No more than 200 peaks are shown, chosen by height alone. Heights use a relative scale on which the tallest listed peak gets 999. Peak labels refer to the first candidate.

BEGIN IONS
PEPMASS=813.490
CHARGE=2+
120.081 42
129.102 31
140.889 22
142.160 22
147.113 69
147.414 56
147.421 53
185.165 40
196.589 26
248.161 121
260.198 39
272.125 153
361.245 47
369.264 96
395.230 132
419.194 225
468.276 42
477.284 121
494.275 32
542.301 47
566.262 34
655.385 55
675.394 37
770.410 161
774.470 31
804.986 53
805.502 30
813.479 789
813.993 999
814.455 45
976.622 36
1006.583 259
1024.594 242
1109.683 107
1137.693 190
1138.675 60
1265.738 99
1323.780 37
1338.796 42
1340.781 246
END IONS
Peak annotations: y1 (147.113), y2 (260.198), y3 (361.245), y7 (774.470), b3 (369.264), b9++ (477.284), b10 (1024.594), b11 (1137.693), b12 (1265.738), y1-H2O (129.102), b9-H2O++ (468.276), b10-H2O (1006.583), b13-NH3++ (675.394), a2 (185.165), a11 (1109.683), p-NH3++ (804.986), immonium F (120.081)
Proposed peptide: VLRPFPAATALQTLK, probability 99%
Modified residues: none | Chemical formula: C76H128N20O19 | Monoisotopic mass: 1624.9665 Da | Bond coverage: 8 of 14 | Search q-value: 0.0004 | Source protein: Cytochrome c oxidase assembly protein COX15 homolog isoform X1 (LOC113505791, A0A7E5WU99) | Observed mass: 1624.965 Da | Residues the ladder does not order: V1-R3, P4-A8

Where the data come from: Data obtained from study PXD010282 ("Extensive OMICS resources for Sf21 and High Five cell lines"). Species in the dataset: Spodoptera frugiperda and Trichoplusia ni. Proteogenomic resource study building genome assemblies and gene predictions for the insect cell lines Sf21 (Spodoptera frugiperda) and High Five (Trichoplusia ni). Deep proteomes of each cell line were acquired to validate predicted genes; there is no experimental treatment. Sample details: strain: High Five; material: cells; extract: tryptic peptides, high pH reversed-phase prefractionated; method: MaxQuant Andromeda peak list, HCD FTMS. The peptides result from digestion with trypsin. Note that fragments of known charge are reported as if singly charged.